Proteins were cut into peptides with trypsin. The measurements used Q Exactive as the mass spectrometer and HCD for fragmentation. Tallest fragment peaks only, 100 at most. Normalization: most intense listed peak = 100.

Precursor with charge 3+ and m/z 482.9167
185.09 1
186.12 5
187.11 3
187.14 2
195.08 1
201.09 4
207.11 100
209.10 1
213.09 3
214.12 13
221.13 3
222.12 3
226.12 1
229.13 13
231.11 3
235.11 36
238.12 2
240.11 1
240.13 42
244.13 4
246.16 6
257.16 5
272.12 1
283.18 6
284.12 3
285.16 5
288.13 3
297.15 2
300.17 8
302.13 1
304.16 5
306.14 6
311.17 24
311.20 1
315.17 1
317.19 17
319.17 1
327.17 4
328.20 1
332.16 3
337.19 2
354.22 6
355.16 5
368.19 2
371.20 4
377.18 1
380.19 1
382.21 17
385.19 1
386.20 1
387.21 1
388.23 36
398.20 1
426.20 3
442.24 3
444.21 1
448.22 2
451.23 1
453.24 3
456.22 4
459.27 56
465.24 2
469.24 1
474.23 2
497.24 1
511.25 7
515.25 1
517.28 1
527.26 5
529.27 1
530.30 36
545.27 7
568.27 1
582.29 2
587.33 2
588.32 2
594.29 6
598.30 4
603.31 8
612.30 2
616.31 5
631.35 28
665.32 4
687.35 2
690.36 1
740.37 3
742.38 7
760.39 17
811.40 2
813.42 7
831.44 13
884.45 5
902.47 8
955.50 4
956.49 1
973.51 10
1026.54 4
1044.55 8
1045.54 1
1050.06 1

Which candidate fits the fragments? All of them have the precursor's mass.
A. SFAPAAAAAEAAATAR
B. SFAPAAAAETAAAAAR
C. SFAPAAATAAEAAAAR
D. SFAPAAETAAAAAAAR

SFAPAAAAETAAAAAR, choice B.

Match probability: 99%
Annotation: 246.16 y2, 317.19 y3, 388.23 y4, 459.27 y5, 530.30 y6, 631.35 y7, 760.39 y8, 831.44 y9, 902.47 y10, 973.51 y11, 1044.55 y12, 235.11 b2, 306.14 b3, 474.23 b5, 545.27 b6, 616.31 b7, 687.35 b8, 229.13 y2-NH3, 300.17 y3-NH3, 371.20 y4-NH3, 442.24 y5-NH3, 742.38 y8-H2O, 813.42 y9-H2O, 884.45 y10-H2O, 955.50 y11-H2O, 1026.54 y12-H2O, 288.13 b3-H2O, 385.19 b4-H2O, 456.22 b5-H2O, 527.26 b6-H2O, 598.30 b7-H2O, 207.11 a2, 517.28 a6, 588.32 a7, 201.09 internal-AE, 214.12 internal-AAA, 226.12 internal-TAA-H2O, 240.13 internal-APA, 244.13 internal-TAA, 272.12 internal-AAE, 284.12 internal-AET-H2O, 285.16 internal-AAAA, 302.13 internal-AET, 311.17 internal-APAA, 315.17 internal-TAAA, 382.21 internal-PAAAA, 511.25 internal-PAAAAE